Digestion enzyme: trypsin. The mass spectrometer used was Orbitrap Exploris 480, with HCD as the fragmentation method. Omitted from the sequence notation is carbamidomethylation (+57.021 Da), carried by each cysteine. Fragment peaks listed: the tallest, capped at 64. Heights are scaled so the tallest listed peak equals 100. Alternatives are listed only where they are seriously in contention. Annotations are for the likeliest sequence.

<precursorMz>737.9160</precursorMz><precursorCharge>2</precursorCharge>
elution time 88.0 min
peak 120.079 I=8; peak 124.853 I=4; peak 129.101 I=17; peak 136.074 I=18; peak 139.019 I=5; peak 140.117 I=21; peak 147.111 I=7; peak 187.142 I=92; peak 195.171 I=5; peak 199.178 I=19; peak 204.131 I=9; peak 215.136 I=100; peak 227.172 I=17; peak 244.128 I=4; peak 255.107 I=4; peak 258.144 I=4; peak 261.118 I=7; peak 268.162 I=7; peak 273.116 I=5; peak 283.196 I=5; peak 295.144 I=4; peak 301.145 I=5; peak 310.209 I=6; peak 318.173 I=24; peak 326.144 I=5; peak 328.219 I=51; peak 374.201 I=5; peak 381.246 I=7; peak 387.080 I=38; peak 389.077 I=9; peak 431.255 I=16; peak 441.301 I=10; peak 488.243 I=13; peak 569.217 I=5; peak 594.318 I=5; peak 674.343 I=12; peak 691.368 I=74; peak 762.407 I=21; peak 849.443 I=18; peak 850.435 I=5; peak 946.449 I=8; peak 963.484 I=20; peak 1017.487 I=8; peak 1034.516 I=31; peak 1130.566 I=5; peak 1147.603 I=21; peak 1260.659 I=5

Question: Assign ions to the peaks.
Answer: y(1) +K at 147.11, y(2) +G at 204.13, y(3) +N at 318.17, y(4) +I at 431.26, y(5) +Y at 594.32, y(6) +P at 691.37, y(7) +A at 762.41, y(8) +S at 849.44, y(9) +N at 963.48, y(10) +A at 1034.52, y(11) +L at 1147.60, b(2) +TI at 215.14, b(3) +I at 328.22, b(4) +L at 441.30, y(1)-H2O at 129.10, y(3)-NH3 at 301.15, y(6)-NH3 at 674.34, y(9)-NH3 at 946.45, y(10)-NH3 at 1017.49, y(11)-NH3 at 1130.57, b(3)-H2O at 310.21, a(2) at 187.14, int. II-CO at 199.18, int. II at 227.17, int. ANS-H2O at 255.11, int. PY at 261.12, int. ANS at 273.12, int. PYI at 374.20, int. PYIN at 488.24, Y immonium at 136.07

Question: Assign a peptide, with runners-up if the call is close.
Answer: TIILANSAPYINGK (confident)

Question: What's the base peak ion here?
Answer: m/z 215.136 = b(2); the first 2 residues (TI), charge 1+.

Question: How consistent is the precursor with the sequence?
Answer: The m/z calculates to 737.9168, so the error is -1.1 ppm.